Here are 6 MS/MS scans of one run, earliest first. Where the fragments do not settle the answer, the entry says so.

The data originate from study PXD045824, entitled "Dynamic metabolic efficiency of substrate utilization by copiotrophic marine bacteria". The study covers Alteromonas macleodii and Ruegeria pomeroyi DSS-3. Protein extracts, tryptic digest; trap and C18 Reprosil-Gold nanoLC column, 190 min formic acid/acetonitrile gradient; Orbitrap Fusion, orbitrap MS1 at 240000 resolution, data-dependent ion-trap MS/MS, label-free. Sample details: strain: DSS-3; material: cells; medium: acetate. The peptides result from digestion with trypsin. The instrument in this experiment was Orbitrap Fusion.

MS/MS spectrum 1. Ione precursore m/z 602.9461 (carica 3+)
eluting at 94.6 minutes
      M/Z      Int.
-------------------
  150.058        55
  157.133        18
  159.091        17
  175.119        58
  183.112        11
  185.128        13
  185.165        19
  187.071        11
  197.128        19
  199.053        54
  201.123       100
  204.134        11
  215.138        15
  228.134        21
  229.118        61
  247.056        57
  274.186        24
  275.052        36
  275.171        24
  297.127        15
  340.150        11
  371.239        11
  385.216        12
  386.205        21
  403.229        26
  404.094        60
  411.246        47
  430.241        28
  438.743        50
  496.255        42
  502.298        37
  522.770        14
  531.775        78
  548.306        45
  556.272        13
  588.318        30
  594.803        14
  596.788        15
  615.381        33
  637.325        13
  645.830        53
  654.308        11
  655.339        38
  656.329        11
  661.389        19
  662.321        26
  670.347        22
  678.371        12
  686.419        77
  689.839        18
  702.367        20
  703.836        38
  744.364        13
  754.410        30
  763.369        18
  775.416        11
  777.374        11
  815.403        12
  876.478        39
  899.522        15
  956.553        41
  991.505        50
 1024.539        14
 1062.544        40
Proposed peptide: C[+39.9949]MEIDIADGGTLHHVR
Estimated confidence: 0.75
Could also be: none found
Fragment ions: 157.133 = IA-CO internal; 175.119 = y1; 185.128 = IA internal; 187.071 = AD internal; 197.128 = TL-H2O internal; 201.123 = ID-CO internal; 215.138 = TL internal; 229.118 = ID internal; 247.056 = a2; 274.186 = y2; 275.052 = b2; 404.094 = b3; 411.246 = y3; 438.743 = y8^2; 496.255 = y9^2; 522.770 = y10-H2O^2; 531.775 = y10^2; 548.306 = y4; 588.318 = y11^2; 645.830 = y12^2; 661.389 = y5; 702.367 = y13^2; 876.478 = y8; 991.505 = y9; 1062.544 = y10

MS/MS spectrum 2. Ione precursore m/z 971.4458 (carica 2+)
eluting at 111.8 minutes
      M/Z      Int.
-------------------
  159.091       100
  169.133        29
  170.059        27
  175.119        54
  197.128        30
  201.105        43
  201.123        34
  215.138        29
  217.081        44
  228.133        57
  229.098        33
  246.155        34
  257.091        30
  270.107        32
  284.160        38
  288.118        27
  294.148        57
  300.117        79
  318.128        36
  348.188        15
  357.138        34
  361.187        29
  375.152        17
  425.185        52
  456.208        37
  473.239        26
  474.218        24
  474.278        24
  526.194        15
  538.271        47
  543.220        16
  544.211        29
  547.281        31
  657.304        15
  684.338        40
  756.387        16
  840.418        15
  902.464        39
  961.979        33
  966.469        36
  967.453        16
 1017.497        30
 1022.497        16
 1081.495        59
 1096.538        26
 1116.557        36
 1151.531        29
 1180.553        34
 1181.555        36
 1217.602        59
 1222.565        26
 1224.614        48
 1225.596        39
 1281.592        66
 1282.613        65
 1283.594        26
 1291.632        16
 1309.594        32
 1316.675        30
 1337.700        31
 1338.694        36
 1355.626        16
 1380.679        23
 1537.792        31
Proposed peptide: WSGTEVTVDGEELLMM[+15.9949]K isolated at M+1
Estimated confidence: 0.85
Could also be: none found
PTMs: oxidation on M16 | Backbone bonds with an ion: 8 of 16 | Protein match: Co-chaperonin GroES (groES, Q5LV16)
Fragment ions: 159.091 = immonium W; 270.107 = GTE-H2O internal; 288.118 = GTE internal; 294.148 = y2; 361.187 = y3-CH4SO; 375.152 = SGTE internal; 425.185 = y3; 538.271 = y4; 543.220 = b5-H2O; 902.464 = y8-CH4SO; 966.469 = y8; 1017.497 = y9-CH4SO; 1081.495 = y9; 1116.557 = y10-CH4SO; 1180.553 = y10; 1181.555 = y10 iso1; 1217.602 = y11-CH4SO; 1281.592 = y11; 1316.675 = y12-CH4SO; 1380.679 = y12

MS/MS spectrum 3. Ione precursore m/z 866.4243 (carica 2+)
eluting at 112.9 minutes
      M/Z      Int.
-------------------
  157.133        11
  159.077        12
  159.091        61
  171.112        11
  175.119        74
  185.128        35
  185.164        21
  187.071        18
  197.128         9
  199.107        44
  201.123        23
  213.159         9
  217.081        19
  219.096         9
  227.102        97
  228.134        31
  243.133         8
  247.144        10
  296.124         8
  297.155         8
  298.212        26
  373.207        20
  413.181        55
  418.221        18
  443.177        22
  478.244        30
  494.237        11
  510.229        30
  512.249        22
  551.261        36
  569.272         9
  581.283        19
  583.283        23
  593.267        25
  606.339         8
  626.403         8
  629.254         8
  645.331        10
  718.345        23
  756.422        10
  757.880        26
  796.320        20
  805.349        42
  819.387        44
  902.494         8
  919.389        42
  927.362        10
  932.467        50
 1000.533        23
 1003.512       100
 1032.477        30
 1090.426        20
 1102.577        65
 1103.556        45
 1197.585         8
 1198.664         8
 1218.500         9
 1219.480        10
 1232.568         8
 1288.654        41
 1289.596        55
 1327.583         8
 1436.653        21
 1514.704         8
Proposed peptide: DTPEWVAITHYGWR isolated at M+1
Estimated confidence: 0.90
Could also be: none found
PTMs: none | Backbone bonds with an ion: 10 of 13 | Protein match: DUF1523 domain-containing protein (SPO3320, Q5LN92)
Fragment ions: 159.091 = immonium W; 175.119 = y1; 217.081 = b2; 296.124 = b3-H2O; 413.181 = PEW internal; 418.221 = y3; 443.177 = b4; 512.249 = PEWV internal; 581.283 = y4; 583.283 = PEWVA internal; 629.254 = b5; 718.345 = y5; 757.880 = y12^2; 819.387 = y6; 932.467 = y7; 1003.512 = y8; 1102.577 = y9; 1288.654 = y10

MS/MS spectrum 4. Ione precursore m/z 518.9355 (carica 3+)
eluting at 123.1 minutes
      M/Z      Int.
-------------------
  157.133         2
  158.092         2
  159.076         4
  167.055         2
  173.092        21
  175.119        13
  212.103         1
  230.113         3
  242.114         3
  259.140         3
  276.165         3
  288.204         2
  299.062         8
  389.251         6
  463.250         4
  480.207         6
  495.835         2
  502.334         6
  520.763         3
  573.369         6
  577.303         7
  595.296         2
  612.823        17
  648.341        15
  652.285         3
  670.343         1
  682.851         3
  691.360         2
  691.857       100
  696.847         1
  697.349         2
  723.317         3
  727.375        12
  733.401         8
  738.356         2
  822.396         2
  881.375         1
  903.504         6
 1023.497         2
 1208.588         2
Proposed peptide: TASAALDAVC[+57.0215]ALITR with a sodium ion in place of a proton (+21.982 Da) (unlocalised)
Estimated confidence: 0.90
Could also be: none found
Protein match: DNA-binding protein HU (hup, Q5LM20)
Fragment ions: 158.092 = y1-NH3; 159.076 = AS internal; 173.092 = b2; 175.119 = y1; 212.103 = ASA-H2O internal; 230.113 = ASA internal; 242.114 = b3-H2O; 259.140 = y2-NH3; 276.165 = y2; 389.251 = y3; 502.334 = y4; 520.763 = y9^2; 573.369 = y5; 577.303 = y10^2; 612.823 = y11^2; 648.341 = y12^2; 652.285 = b7; 682.851 = y13-H2O^2; 691.857 = y13^2; 727.375 = y14^2; 733.401 = y6; 822.396 = b9; 903.504 = y8; 1023.497 = y9-NH3

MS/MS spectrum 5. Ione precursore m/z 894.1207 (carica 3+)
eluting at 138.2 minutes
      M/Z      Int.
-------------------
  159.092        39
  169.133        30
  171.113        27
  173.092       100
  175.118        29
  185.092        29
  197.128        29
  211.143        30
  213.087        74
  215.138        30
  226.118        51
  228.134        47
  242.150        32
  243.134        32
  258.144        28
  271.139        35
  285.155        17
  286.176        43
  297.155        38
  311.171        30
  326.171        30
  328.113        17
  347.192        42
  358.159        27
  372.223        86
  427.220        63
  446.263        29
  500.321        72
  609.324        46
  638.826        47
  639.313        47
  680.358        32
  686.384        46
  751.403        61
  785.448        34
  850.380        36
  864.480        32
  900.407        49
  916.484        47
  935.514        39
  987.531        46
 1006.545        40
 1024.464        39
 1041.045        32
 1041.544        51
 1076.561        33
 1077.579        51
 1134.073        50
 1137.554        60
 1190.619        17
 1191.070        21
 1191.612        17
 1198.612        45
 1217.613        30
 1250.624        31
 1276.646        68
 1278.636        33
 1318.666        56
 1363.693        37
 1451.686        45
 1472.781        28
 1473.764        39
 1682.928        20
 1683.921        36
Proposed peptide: LMDAYQQPTLDPDIAAALAAYVAEK isolated at M+2
Estimated confidence: 0.90
Could also be: none found
PTMs: none | Backbone bonds with an ion: 11 of 24 | Protein match: Methyltransferase (SPO2108, Q5LRL7)
Fragment ions: 258.144 = y2-H2O; 347.192 = y3; 446.263 = y4; 609.324 = y5; 680.358 = y6; 751.403 = y7; 850.380 = b7; 864.480 = y8; 935.514 = y9; 1006.545 = y10; 1077.579 = y11; 1217.613 = y23^2

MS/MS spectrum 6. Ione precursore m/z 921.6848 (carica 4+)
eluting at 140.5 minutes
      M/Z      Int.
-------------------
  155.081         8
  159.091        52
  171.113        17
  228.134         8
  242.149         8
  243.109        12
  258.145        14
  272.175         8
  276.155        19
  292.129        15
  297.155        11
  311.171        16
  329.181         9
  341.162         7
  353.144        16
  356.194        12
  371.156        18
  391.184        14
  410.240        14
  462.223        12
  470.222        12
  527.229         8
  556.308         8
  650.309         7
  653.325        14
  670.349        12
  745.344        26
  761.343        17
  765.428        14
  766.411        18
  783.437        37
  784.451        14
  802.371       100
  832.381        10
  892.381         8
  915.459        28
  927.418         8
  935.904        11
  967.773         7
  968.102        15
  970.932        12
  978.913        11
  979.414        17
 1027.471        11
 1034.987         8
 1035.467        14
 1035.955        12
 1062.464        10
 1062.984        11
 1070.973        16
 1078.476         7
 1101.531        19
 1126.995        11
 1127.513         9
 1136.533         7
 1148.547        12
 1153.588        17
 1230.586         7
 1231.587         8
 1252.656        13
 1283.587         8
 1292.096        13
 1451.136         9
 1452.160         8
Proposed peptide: LGASVQNIPGSEVYQALSSGAIDGTEWIGPWADEK and a calcium ion in place of two protons (+37.947 Da), position not fixed by the fragments
Estimated confidence: 0.90
Could also be: none found
Protein match: Bacterial extracellular solute-binding protein, family 7 (SPO2573, Q5LQB9)
Fragment ions: 155.081 = PG internal; 159.091 = immonium W; 171.113 = b2; 228.134 = VQ internal; 242.149 = b3; 243.109 = QN internal; 258.145 = y2-H2O; 276.155 = y2; 292.129 = YQ internal; 311.171 = b4-H2O; 329.181 = b4; 341.162 = GPW internal; 356.194 = QNI internal; 371.156 = PGSE internal; 391.184 = y3; 410.240 = b5-H2O; 462.223 = y4; 470.222 = PGSEV internal; 556.308 = b6; 653.325 = b7-NH3; 670.349 = b7; 745.344 = y6; 765.428 = b8-H2O; 766.411 = b8-NH3; 783.437 = b8; 802.371 = y7; 915.459 = y8; 978.913 = y18^2; 979.414 = y18^2 iso1; 1035.467 = y19^2; 1062.464 = y20-NH3^2; 1070.973 = y20^2; 1101.531 = y9; 1153.588 = b12; 1230.586 = y10; 1231.587 = y10 iso1; 1252.656 = b13; 1451.136 = y27^2